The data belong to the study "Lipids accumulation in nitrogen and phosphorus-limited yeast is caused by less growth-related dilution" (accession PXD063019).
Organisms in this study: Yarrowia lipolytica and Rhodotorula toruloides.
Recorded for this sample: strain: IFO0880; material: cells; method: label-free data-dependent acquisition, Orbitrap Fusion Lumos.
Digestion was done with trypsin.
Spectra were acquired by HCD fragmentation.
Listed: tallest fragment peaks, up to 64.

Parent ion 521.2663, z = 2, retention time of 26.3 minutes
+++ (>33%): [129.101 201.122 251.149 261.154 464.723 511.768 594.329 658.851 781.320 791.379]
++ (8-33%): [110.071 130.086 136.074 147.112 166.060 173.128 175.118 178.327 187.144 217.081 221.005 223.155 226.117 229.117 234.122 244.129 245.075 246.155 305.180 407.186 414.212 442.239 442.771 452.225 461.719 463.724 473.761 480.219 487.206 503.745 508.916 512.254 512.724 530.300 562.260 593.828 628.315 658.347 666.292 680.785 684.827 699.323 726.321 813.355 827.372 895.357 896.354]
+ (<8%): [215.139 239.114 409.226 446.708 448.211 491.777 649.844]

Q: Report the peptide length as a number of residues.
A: 8 residues in total.

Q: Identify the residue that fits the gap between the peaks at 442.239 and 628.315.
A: The distance between the peaks is 186.076, which fits the residue mass of tryptophan (W), 186.079.

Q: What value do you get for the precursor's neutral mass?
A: In daltons, 1040.518, from (m/z − 1.00728) × 2.

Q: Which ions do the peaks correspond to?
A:
- 110.071: immonium H
- 129.101: y1-H2O
- 130.086: y1-NH3
- 136.074: immonium Y
- 147.112: y1
- 223.155: a2
- 251.149: b2
- 305.180: y3
- 414.212: b3
- 442.239: y4
- 448.211: b7^2+
- 464.723: y7^2+
- 487.206: int(HYW)
- 512.254: p-H2O^2+
- 628.315: y5
- 791.379: y6

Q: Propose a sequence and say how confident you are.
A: LHYWHGTK - 0.99

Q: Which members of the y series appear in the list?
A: y1, y3, y4, y5, y6 and y7.

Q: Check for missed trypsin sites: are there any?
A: Count: 0.

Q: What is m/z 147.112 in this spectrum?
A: Ion y1 is the peak at m/z 147.112: the last residue (K), charge 1+.

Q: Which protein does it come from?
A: Mitochondrial proton/calcium exchanger protein (Rt10032_c16g5632, A0A511KNV5, Rhodotorula toruloides), residues 136 to 143; it is shared, with other genes numbering 2.